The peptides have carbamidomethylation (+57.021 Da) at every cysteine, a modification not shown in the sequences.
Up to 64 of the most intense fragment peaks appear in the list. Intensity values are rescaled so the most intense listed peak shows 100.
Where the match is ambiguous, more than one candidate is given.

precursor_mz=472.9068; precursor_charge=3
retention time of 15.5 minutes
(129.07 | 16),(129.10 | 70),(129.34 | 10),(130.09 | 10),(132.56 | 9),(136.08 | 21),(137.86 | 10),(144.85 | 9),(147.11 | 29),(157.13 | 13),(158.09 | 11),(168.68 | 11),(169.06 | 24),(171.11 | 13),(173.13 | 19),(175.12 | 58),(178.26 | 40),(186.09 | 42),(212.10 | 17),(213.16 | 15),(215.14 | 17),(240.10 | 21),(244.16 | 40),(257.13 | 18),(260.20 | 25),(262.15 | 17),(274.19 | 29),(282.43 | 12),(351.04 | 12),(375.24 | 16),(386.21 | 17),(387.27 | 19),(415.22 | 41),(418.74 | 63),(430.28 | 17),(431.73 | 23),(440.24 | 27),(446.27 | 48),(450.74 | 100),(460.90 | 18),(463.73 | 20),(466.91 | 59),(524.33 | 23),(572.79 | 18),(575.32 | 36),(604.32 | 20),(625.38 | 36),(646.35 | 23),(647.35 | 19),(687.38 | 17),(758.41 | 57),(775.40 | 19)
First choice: QQQEKEAEALSR 0.99
PTMs: none
Elemental formula: C57H97N19O23
Bond coverage: 8 of 11
Stretches of unproven order: Q3-K5
Fragment annotation: 158.09 is y1-17; 175.12 is y1; 240.10 is b2-17; 257.13 is b2; 262.15 is y2; 375.24 is y3; 386.21 is internal QEK; 446.27 is y4; 466.91 is precursor-18^3; 575.32 is y5; 646.35 is y6; 775.40 is y7

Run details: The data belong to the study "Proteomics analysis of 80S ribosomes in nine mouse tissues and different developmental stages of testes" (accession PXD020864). Species: Mus musculus. Conditions of this sample: material: testis; time: adult; extract: 80S ribosome (monosome) proteins. The sample was digested using trypsin. Instrument: Orbitrap Fusion Lumos (fragmentation by HCD).